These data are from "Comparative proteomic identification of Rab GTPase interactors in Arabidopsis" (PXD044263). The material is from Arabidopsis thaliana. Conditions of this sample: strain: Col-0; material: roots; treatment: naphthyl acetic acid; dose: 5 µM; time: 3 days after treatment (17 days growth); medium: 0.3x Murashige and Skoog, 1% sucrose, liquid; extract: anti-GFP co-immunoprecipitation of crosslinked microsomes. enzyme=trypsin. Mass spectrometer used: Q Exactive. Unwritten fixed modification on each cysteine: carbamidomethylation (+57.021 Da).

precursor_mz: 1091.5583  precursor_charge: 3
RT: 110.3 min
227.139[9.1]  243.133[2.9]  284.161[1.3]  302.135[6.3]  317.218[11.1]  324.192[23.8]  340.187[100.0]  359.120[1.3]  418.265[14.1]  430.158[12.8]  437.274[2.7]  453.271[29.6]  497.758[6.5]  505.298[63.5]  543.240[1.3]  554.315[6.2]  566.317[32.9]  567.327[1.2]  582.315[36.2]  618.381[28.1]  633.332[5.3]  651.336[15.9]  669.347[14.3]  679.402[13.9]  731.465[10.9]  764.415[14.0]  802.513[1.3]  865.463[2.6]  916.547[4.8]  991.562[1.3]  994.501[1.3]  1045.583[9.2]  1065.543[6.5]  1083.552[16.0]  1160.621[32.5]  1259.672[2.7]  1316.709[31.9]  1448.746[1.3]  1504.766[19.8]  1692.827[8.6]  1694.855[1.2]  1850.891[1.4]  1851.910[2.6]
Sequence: (+42.01)-ALPLELESLTEAISAGMGMGVDENALISTLGK
Match confidence: near certain, 99%
Elemental formula: C141H238N34O50S2 | Monoisotopic mass: 3271.6567 Da | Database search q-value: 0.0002 | Neutral mass: 3271.653 Da
What each peak is:
- 340.187: int PLE
- 505.298: y5
- 582.315: int PLELE
- 566.317: b5
- 1160.621: y11
- 1316.709: y13
- 453.271: int LPLE
- 618.381: y6
- 324.192: b3
- 1504.766: y15
- 669.347: int PLELES
- 418.265: y4
- 679.402: b6
- 430.158: int DENA
- 317.218: y3
- 731.465: y7
- 1045.583: y10
- 227.139: b2
- 1692.827: y17
- 302.135: int TEA
- 916.547: y9
- 243.133: int LE
- 1259.672: y12
- 437.274: b4
- 1851.910: y19 isotope
- 1850.891: y19
- 359.120: int DEN